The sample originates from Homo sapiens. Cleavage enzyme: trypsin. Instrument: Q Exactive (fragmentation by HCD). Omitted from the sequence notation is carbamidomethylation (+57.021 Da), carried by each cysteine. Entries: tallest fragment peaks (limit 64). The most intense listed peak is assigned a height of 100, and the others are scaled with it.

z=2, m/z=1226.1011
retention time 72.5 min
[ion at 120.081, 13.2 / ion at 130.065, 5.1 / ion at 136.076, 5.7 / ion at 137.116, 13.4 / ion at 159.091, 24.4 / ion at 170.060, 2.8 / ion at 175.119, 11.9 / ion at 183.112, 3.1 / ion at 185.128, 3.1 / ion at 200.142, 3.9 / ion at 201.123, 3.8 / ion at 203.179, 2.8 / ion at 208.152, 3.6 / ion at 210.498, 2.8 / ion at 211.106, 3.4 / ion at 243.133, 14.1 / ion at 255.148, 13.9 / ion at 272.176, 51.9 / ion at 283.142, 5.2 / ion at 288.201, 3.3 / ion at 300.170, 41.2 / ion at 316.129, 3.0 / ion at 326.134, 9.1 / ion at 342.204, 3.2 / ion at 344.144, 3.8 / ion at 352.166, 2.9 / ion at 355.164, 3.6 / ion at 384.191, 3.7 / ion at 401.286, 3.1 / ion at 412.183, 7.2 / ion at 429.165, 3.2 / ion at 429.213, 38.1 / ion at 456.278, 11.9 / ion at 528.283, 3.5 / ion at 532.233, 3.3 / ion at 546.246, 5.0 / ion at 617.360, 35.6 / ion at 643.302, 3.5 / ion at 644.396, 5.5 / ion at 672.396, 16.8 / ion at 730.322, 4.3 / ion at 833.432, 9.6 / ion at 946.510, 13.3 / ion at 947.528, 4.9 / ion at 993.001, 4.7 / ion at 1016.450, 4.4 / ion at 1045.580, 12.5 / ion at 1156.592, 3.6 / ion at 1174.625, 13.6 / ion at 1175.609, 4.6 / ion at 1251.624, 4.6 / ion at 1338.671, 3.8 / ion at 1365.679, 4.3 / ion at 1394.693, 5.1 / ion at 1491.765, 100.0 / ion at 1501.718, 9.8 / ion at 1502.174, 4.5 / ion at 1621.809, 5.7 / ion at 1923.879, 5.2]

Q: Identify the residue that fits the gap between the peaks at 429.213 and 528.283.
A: Gap of 99.070 observed, consistent with residue mass 99.068 for valine (V).

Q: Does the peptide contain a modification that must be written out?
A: No.

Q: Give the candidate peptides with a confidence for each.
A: WLEVDSTEPGYEVLTDSEIIR
Chance of being right: 99%

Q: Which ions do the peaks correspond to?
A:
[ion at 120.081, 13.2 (?) / ion at 130.065, 5.1 (?) / ion at 136.076, 5.7 (Y immonium) / ion at 137.116, 13.4 (?) / ion at 159.091, 24.4 (W immonium) / ion at 170.060, 2.8 (?) / ion at 175.119, 11.9 (y1) / ion at 183.112, 3.1 (?) / ion at 185.128, 3.1 (?) / ion at 200.142, 3.9 (?) / ion at 201.123, 3.8 (?) / ion at 203.179, 2.8 (?) / ion at 208.152, 3.6 (?) / ion at 210.498, 2.8 (?) / ion at 211.106, 3.4 (?) / ion at 243.133, 14.1 (int. LE) / ion at 255.148, 13.9 (?) / ion at 272.176, 51.9 (a2) / ion at 283.142, 5.2 (?) / ion at 288.201, 3.3 (y2) / ion at 300.170, 41.2 (b2) / ion at 316.129, 3.0 (?) / ion at 326.134, 9.1 (int. EVD-H2O) / ion at 342.204, 3.2 (?) / ion at 344.144, 3.8 (int. EVD) / ion at 352.166, 2.9 (?) / ion at 355.164, 3.6 (?) / ion at 384.191, 3.7 (?) / ion at 401.286, 3.1 (y3) / ion at 412.183, 7.2 (?) / ion at 429.165, 3.2 (?) / ion at 429.213, 38.1 (b3) / ion at 456.278, 11.9 (?) / ion at 528.283, 3.5 (b4) / ion at 532.233, 3.3 (?) / ion at 546.246, 5.0 (?) / ion at 617.360, 35.6 (y5) / ion at 643.302, 3.5 (b5) / ion at 644.396, 5.5 (?) / ion at 672.396, 16.8 (?) / ion at 730.322, 4.3 (?) / ion at 833.432, 9.6 (y7) / ion at 946.510, 13.3 (y8) / ion at 947.528, 4.9 (?) / ion at 993.001, 4.7 (?) / ion at 1016.450, 4.4 (?) / ion at 1045.580, 12.5 (y9) / ion at 1156.592, 3.6 (?) / ion at 1174.625, 13.6 (y10) / ion at 1175.609, 4.6 (?) / ion at 1251.624, 4.6 (?) / ion at 1338.671, 3.8 (?) / ion at 1365.679, 4.3 (?) / ion at 1394.693, 5.1 (y12) / ion at 1491.765, 100.0 (y13) / ion at 1501.718, 9.8 (?) / ion at 1502.174, 4.5 (?) / ion at 1621.809, 5.7 (?) / ion at 1923.879, 5.2 (?)]

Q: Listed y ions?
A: y1, y2, y3, y5, y7, y8, y9, y10, y12 and y13.